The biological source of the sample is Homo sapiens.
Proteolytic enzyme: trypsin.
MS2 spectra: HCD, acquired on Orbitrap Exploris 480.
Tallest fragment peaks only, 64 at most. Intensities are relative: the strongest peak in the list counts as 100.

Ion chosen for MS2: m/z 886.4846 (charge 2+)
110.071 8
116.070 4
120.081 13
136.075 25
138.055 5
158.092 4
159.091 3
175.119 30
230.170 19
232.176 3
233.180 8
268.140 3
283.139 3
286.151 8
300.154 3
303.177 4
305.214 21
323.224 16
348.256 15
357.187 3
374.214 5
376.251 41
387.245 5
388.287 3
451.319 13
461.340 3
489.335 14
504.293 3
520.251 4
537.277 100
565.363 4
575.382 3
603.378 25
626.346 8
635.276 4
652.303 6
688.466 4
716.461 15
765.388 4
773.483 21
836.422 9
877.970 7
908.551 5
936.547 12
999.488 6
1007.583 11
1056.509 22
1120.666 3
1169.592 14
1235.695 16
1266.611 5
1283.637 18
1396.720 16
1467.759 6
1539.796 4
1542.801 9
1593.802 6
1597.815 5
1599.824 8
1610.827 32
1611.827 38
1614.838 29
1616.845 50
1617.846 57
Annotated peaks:
175.119: y(1) +R
303.177: y(2) +Q
374.214: y(3) +A
537.277: y(4) +Y
652.303: y(5) +D
765.388: y(6) +L
836.422: y(7) +A
999.488: y(8) +Y
1056.509: y(9) +G
1169.592: y(10) +L
1283.637: y(11) +N
1396.720: y(12) +L
376.251: b(1) +(+304.21)-A
489.335: b(2) +L
603.378: b(3) +N
716.461: b(4) +L
773.483: b(5) +G
936.547: b(6) +Y
1007.583: b(7) +A
1120.666: b(8) +L
1235.695: b(9) +D
158.092: y(1)-NH3
286.151: y(2)-NH3
357.187: y(3)-NH3
520.251: y(4)-NH3
635.276: y(5)-NH3
1266.611: y(11)-NH3
348.256: a(1)
461.340: a(2)
575.382: a(3)
688.466: a(4)
908.551: a(6)
877.970: prec-NH3++
300.154: int(ALD)
136.075: imm. Y
305.214: intact tag
Best candidate: (+304.21)-ALNLGYALDYAQR (confidence 0.99)
Formula: C74[13C]7H127N19[15N]2O23; Calculated monoisotopic mass: 1770.9589 Da; Precursor mass error: -2.4 ppm; Explained intensity: 58%; Bond coverage: 12 of 12; Source protein: Collagen alpha-3(VI) chain (COL6A3, P12111); Position in protein: 913-925; Precursor neutral mass: 1770.955 Da; Residues the ladder does not order: none